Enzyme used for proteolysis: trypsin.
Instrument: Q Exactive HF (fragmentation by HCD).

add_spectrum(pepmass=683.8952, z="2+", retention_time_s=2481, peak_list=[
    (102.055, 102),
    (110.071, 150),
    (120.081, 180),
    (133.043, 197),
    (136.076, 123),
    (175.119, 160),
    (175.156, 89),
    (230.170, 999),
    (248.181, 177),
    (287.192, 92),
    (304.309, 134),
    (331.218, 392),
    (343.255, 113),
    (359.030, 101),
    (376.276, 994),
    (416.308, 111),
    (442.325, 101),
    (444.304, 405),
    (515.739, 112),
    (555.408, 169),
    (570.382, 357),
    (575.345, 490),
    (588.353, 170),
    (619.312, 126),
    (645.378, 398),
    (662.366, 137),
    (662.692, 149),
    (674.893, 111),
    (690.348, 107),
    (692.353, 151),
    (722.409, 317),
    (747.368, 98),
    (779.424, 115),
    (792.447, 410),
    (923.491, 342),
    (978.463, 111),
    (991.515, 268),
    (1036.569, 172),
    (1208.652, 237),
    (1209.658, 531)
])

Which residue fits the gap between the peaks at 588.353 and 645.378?
Observed 57.025, residue mass 57.021, matched to glycine (G).

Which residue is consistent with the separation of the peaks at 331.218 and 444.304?
The gap amounts to 113.086; the matching residue is leucine or isoleucine (L/I) at residue mass 113.084.

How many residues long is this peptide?
The peptide has 8 residues.

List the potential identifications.
[TMT6plex]-TIMFGPDK[TMT6plex] (99%)

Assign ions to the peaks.
376.276: y1
588.353: y3
645.378: y4
792.447: y5
923.491: y6
1036.569: y7
331.218: b1
444.304: b2
575.345: b3
722.409: b4
779.424: b5
991.515: b7
416.308: a2
674.893: prec-H2O++
120.081: F immonium
230.170: whole tag

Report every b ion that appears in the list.
b1, b2, b3, b4, b5 and b7.

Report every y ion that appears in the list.
y1, y3, y4, y5, y6 and y7.